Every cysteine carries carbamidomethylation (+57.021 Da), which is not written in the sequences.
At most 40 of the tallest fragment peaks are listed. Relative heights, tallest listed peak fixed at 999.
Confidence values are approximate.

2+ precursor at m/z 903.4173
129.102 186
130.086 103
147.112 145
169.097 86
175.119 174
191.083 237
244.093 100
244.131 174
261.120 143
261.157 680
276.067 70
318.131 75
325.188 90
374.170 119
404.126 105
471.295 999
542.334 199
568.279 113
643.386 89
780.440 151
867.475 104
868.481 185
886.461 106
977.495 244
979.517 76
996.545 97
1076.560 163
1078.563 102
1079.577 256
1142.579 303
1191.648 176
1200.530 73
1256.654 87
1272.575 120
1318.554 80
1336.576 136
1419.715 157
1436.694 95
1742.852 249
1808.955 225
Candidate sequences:
1) GADCFLM(+15.99)QSHTAPINK (0.99)
Elemental formula: C76H120N22O25S2; Calculated mass: 1804.8236 Da; Error: -2.0 ppm; Matched intensity: 55%; Backbone bonds with an ion: 10 of 15; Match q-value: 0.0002; Protein: Ribose-phosphate pyrophosphokinase (prs, A0ABY3Z6E0); Taxon: Streptomyces rimosus; Observed mass: 1804.820 Da; Order not shown by the fragments: G1-D3, F5-L6, M7-Q8, P13-I14
Ions assigned: 147.11 (y_1) | 261.16 (y_2) | 471.30 (y_4) | 542.33 (y_5) | 643.39 (y_6) | 780.44 (y_7) | 867.48 (y_8) | 1142.58 (y_10) | 244.09 (b_3) | 404.13 (b_4) | 129.10 (y_1-H2O) | 130.09 (y_1-NH3) | 244.13 (y_2-NH3) | 1078.56 (y_10-CH4SO) | 1191.65 (y_11-CH4SO) | 169.10 (internal AP) | 276.07 (internal DC) | 325.19 (internal PIN)

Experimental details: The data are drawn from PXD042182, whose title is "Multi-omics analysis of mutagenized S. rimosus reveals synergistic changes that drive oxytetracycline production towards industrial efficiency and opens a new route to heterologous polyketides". The sample derives from Streptomyces rimosus subsp. rimosus. Conditions of this sample: material: cells. Proteolysis: trypsin. Acquisition was done on Q Exactive HF. Fragment peaks have been charge-reduced to 1+ wherever their charge could be determined.